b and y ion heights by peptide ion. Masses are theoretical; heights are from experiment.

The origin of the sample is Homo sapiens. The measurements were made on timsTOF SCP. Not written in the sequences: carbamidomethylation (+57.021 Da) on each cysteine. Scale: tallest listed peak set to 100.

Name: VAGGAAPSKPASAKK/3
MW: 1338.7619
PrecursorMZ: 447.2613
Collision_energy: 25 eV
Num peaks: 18
285.156 30 b4
301.187 63 y6^2
346.245 38 y3
427.230 30 b6
433.277 23 y4
457.277 100 y9^2
492.795 44 y10^2
504.314 38 y5
528.314 8 y11^2
556.825 42 y12^2
585.336 83 y13^2
601.367 30 y6
620.854 87 y14^2
729.462 40 y7
816.494 38 y8
913.547 23 y9
984.584 29 y10
1112.642 23 y12

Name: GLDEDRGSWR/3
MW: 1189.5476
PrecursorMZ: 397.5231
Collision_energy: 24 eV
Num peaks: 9
331.180 41 y5^2
361.198 32 y2
388.694 26 y6^2
448.230 29 y3
453.215 83 y7^2
505.252 12 y4
510.728 100 y8^2
567.270 21 y9^2
743.332 31 b7

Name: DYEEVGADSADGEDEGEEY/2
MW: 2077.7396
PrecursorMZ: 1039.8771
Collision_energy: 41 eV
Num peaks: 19
182.081 5 y1
311.124 39 y2
408.140 29 b3
440.166 35 y3
537.183 100 b4
626.230 17 y5
636.251 63 b5
693.273 64 b6
741.257 33 y6
764.310 5 b7
879.337 29 b8
927.321 35 y8
966.369 15 b9
1037.406 23 b10
1042.348 30 y9
1113.385 42 y10
1200.417 46 y11
1315.444 18 y12
1443.503 35 y14